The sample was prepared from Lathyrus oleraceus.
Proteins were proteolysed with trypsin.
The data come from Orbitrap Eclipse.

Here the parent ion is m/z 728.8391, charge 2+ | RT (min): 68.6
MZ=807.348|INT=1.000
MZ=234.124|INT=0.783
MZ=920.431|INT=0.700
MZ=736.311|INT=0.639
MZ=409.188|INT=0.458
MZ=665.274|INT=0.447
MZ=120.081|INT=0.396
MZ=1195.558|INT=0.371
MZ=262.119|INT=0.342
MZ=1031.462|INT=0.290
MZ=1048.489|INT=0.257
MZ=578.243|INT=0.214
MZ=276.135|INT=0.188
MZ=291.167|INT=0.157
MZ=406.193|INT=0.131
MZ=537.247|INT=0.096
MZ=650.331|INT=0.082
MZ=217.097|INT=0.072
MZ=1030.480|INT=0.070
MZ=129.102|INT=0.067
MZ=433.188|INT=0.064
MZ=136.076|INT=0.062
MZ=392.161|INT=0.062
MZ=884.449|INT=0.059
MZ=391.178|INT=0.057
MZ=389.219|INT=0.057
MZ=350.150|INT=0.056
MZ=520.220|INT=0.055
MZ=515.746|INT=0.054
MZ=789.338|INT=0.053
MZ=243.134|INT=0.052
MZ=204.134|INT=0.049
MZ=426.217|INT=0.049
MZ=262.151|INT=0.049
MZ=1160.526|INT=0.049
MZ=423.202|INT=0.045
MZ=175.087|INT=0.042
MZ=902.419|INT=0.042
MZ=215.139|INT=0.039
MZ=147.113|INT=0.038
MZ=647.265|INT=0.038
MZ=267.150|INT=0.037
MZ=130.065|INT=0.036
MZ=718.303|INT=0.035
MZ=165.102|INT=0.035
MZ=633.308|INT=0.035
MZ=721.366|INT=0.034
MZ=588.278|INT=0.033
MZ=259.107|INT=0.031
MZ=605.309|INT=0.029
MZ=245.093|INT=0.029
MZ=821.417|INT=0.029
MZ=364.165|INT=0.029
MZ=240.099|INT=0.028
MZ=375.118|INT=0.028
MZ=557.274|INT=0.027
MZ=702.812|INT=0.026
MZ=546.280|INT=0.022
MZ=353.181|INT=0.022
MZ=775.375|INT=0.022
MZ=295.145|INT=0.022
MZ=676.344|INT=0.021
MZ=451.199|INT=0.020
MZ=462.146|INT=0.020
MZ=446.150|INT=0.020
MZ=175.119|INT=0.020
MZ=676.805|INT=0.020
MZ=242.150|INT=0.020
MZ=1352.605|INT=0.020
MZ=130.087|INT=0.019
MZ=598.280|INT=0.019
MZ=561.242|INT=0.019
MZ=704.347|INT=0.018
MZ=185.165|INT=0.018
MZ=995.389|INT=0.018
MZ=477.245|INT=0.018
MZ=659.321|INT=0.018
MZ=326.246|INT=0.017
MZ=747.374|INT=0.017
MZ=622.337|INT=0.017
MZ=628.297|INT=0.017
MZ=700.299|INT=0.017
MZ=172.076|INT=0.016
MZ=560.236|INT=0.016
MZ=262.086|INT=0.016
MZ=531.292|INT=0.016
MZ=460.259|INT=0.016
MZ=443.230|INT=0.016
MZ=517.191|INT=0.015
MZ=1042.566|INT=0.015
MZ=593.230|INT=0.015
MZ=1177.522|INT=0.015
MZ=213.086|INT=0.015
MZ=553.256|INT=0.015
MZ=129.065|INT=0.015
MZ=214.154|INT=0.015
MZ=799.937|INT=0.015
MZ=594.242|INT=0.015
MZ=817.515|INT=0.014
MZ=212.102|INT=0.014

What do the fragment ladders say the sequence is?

Precursor m/z 728.8391 at 2+ works out to 1455.664 Da neutral mass.

y series, read from the C-terminus, starting from water plus a proton (19.018):
y1 147.113: +128.095 = K
y2 204.134: +57.021 = G
y3 291.167: +87.033 = S
y4 406.193: +115.026 = D
y6 578.243: +172.050 = maybe D + G; order not shown
y7 665.274: +87.031 = S
y8 736.311: +71.037 = A
y9 807.348: +71.037 = A
y10 920.431: +113.083 = L/I
y11 1048.489: +128.058 = Q
y12 1195.558: +147.069 = F
How far from the last y ion to MH+? 261.11 = maybe F + N; order not shown

b series from the N-terminal end, starting value H+ (1.007):
b2 262.119: +261.112 = maybe F + N; order not shown
b3 409.188: +147.069 = F
b4 537.247: +128.059 = Q
b5 650.331: +113.084 = L/I
b6 721.366: +71.035 = A

That gives <gap 261.112>FQLAAS<gap 172.050>DSGK; these steps do not settle the rest. Any L could be I.

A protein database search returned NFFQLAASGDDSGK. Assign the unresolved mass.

261.112 = NF (calculated 261.111)
172.050 = GD (calculated 172.048)
Whole peptide: calculated 1455.663 Da, measured 1455.664.

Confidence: 99%
Ions assigned:
120.081 → immonium F
129.102 → y1-18
130.087 → y1-17
147.113 → y1
204.134 → y2
214.154 → QL-28 internal
234.124 → a2
242.150 → QL internal
245.093 → b2-17
262.119 → b2
267.150 → FF-28 internal
276.135 → FQ internal
291.167 → y3
295.145 → FF internal
375.118 → SGDD internal
389.219 → FQL internal
391.178 → b3-18
392.161 → b3-17
406.193 → y4
409.188 → b3
423.202 → FFQ internal
460.259 → FQLA internal
515.746 → y11-18^2
520.220 → b4-17
537.247 → b4
560.236 → y6-18
578.243 → y6
598.280 → y12^2
622.337 → a5
633.308 → b5-17
647.265 → y7-18
650.331 → b5
665.274 → y7
704.347 → b6-17
718.303 → y8-18
721.366 → b6
736.311 → y8
775.375 → b7-17
789.338 → y9-18
807.348 → y9
902.419 → y10-18
920.431 → y10
1030.480 → y11-18
1031.462 → y11-17
1048.489 → y11
1195.558 → y12